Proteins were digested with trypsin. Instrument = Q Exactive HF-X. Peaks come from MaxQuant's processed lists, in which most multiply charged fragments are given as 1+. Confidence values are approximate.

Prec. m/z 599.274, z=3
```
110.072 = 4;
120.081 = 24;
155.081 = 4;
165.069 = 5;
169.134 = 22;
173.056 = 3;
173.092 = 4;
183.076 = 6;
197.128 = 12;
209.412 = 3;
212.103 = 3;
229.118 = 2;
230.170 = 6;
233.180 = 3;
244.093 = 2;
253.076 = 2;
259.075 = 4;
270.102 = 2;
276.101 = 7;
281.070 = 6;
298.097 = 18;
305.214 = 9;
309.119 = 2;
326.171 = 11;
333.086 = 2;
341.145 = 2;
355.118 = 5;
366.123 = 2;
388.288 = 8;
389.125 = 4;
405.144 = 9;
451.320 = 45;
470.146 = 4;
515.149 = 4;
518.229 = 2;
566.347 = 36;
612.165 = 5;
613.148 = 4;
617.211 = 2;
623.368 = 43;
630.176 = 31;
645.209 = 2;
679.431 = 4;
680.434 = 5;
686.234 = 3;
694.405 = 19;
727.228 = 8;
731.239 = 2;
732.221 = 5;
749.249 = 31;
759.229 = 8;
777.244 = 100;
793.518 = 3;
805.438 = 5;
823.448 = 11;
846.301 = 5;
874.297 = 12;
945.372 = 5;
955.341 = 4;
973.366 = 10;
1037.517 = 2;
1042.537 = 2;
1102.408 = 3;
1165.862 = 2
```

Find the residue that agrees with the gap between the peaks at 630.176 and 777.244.
It works out to 147.068, which fits phenylalanine (F) (residue mass 147.068).

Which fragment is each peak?
451.320 y1 +K[+304.2071], 566.347 y2 +D, 623.368 y3 +G, 694.405 y4 +A, 823.448 y5 +E, 298.097 b2 +C[+57.0215]H, 355.118 b3 +G, 515.149 b4 +C[+57.0215], 630.176 b5 +D, 777.244 b6 +F, 389.125 b6++, 874.297 b7 +P, 973.366 b8 +V, 1102.408 b9 +E, 805.438 y5-H2O, 612.165 b5-H2O, 759.229 b6-H2O, 270.102 a2, 749.249 a6, 846.301 a7, 945.372 a8, 169.134 internal-PV-CO, 173.056 internal-GD, 197.128 internal-PV, 229.118 internal-VE, 244.093 internal-AGD, 326.171 internal-PVE, 333.086 internal-GC[+57.0215]D, 470.146 internal-HGC[+57.0215]D, 110.072 immonium H, 120.081 immonium F, 305.214 cleaved tag

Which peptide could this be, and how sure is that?
C[+57.0215]HGC[+57.0215]DFPVEAGDK[+304.2071] - 99%

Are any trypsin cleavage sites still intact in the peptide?
No, none.